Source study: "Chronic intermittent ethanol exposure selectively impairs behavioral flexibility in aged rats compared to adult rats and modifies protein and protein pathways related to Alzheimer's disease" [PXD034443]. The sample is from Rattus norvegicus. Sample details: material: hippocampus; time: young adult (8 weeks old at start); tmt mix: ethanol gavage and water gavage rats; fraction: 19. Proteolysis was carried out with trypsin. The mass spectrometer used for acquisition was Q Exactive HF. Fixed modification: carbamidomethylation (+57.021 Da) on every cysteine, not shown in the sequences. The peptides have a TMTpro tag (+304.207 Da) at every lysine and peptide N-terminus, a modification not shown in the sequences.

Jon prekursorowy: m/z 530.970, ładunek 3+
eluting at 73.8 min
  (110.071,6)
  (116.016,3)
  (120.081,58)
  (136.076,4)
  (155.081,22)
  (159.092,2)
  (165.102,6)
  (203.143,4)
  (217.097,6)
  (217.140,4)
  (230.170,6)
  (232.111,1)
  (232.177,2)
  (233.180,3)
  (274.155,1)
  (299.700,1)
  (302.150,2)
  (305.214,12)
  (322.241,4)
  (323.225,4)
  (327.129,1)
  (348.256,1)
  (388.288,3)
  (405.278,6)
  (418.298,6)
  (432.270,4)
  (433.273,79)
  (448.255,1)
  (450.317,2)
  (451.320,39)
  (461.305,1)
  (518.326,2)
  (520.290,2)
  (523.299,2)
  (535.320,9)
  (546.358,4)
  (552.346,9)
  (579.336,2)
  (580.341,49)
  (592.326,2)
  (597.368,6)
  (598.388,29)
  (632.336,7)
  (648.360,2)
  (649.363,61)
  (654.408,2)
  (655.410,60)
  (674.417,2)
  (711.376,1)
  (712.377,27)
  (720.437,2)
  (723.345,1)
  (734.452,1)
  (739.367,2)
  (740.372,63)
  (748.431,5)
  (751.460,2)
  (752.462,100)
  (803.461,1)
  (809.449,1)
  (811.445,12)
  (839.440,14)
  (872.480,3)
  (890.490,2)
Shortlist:
* QFCVPGFK (almost certain, 99%)
Elemental formula: C62[13C]14H117N13[15N]4O17S
Calculated monoisotopic mass: 1589.8885 Da
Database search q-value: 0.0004
Protein match: Choline transporter-like protein 2 (Slc44a2, B4F795)
Location: 137-144
Order not fixed by the main ion series: none
Peak identities:
120.081	F immonium
155.081	internal-PG
299.700	y2^2+
302.150	internal-PGF
305.214	whole tag
405.278	a1
433.273	b1
451.320	y1
552.346	a2
580.341	b2
598.388	y2
655.410	y3
712.377	a3
723.345	b3-NH3
734.452	y4-H2O
740.372	b3
752.462	y4
811.445	a4
839.440	b4